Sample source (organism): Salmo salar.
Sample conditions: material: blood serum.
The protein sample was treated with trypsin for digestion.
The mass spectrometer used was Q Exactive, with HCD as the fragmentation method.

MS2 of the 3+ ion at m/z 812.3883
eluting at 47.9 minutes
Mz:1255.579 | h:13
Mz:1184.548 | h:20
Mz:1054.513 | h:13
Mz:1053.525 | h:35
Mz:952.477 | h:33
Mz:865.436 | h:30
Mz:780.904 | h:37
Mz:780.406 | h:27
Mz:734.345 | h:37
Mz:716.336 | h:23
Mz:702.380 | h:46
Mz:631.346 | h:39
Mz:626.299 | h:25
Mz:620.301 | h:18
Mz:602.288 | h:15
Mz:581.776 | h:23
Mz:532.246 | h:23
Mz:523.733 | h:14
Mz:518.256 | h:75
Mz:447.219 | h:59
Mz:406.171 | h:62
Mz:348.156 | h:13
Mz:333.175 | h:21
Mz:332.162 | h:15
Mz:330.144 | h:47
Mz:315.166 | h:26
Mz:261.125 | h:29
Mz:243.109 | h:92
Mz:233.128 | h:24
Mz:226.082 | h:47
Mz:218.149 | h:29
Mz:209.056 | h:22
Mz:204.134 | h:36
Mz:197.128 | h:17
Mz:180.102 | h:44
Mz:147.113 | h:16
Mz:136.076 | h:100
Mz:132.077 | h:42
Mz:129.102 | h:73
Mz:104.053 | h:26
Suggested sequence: NQYLTNPYSVAMTSYALANEGK (0.99)
Modifications: none | Formula: C107H163N27O36S | Calculated mass: 2434.1475 Da | Mass error: -1.8 ppm | Bond coverage: 16 of 21 | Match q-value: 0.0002 | Protein: LOW QUALITY PROTEIN: complement C3 (LOC106586139, A0A1S3PMF1) | Protein positions: 1164-1185 | Protein's organism: Salmo salar | Observed mass: 2434.143 Da | Order not shown by the fragments: N1-Q2, L4-T5, P7-V10
Annotation: 136.076 [immonium Y]; 243.109 [b2]; 518.256 [y5]; 129.102 [y1-H2O]; 406.171 [b3]; 447.219 [y4]; 226.082 [b2-NH3]; 330.144 [int. PYS-H2O]; 702.380 [y7]; 631.346 [y6]; 734.345 [b6]; 204.134 [y2]; 1053.525 [y10]; 952.477 [y9]; 865.436 [y8]; 261.125 [int. PY]; 315.166 [y3-H2O]; 104.053 [immonium M]; 233.128 [int. PY-CO]; 716.336 [b6-H2O]; 333.175 [y3]; 1184.548 [y11]; 620.301 [b5]; 147.113 [y1]; 602.288 [b5-H2O]; 348.156 [int. PYS]; 1255.579 [y12]